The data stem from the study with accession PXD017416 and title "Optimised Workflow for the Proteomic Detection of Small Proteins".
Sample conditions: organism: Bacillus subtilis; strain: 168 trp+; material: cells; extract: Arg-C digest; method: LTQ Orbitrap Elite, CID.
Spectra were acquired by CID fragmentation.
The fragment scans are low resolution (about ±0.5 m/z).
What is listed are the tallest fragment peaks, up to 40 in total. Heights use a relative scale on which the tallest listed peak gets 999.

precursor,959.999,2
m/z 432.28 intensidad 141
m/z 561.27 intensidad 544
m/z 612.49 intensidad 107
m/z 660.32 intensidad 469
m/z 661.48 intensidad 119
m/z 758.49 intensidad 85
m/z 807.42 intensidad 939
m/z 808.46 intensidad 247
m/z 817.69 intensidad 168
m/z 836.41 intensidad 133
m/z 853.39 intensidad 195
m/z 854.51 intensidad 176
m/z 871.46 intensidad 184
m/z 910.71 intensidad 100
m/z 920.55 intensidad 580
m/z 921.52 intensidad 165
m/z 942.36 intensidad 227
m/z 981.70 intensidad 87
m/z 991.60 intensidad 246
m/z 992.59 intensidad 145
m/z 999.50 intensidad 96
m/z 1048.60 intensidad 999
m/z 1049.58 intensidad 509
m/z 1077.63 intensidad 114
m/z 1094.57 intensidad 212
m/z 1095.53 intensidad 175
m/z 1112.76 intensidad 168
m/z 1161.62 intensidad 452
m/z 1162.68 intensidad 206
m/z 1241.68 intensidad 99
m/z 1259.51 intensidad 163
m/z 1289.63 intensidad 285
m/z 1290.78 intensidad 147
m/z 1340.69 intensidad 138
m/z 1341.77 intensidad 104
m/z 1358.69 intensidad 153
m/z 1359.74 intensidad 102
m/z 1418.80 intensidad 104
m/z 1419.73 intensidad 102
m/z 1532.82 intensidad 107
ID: ATITNEQLGALFVEEQR [99%]
Share of listed intensity explained: 87%
Termini: one end was not made by the enzyme
Order taken from the database: A1-I3, E15-R17
Fragment annotation: 1048.60 [y9] | 807.42 [y6] | 920.55 [y7] | 561.27 [y4] | 1049.58 [y9 isotope] | 660.32 [y5] | 1161.62 [y10] | 1289.63 [y11] | 808.46 [y6 isotope] | 991.60 [y8] | 1094.57 [b11-H2O] | 1162.68 [y10 isotope] | 853.39 [b8-H2O] | 871.46 [b8] | 1095.53 [b11-H2O isotope] | 817.69 [y14++] | 921.52 [y7 isotope] | 1358.69 [b13] | 1290.78 [y11 isotope] | 992.59 [y8 isotope] | 432.28 [y3] | 1340.69 [b13-H2O] | 661.48 [y5 isotope] | 1532.82 [y13] | 1341.77 [b13-H2O isotope] | 1418.80 [y12] | 1359.74 [b13 isotope] | 1419.73 [y12 isotope] | 1241.68 [b12-H2O] | 999.50 [b10] | 758.49 [b7]